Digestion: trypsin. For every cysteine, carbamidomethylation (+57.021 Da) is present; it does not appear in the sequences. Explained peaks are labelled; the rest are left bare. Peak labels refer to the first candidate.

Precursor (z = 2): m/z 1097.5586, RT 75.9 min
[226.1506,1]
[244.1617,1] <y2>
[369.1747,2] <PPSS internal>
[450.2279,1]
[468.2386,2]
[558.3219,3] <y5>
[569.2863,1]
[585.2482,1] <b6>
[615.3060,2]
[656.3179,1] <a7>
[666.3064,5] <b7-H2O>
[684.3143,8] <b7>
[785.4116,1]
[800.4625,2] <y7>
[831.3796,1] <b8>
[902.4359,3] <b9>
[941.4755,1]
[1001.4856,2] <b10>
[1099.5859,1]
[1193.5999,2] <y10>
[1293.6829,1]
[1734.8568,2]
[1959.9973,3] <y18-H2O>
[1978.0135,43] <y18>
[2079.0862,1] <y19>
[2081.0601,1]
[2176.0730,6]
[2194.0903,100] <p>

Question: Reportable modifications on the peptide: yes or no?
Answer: The answer is no.

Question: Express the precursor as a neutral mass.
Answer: Multiplying (m/z − 1.00728) by 2 gives a neutral mass of 2193.103 Da.

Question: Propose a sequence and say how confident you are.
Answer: DTPPSSVFAVYTELEKDAPK
Confidence: 0.90

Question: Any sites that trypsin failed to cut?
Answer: Missed after K16; count 1.

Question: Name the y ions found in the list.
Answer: y2, y5, y7, y10, y18 and y19.

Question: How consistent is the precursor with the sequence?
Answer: The calculated m/z comes out at 1097.5493, for an error of +8.4 ppm.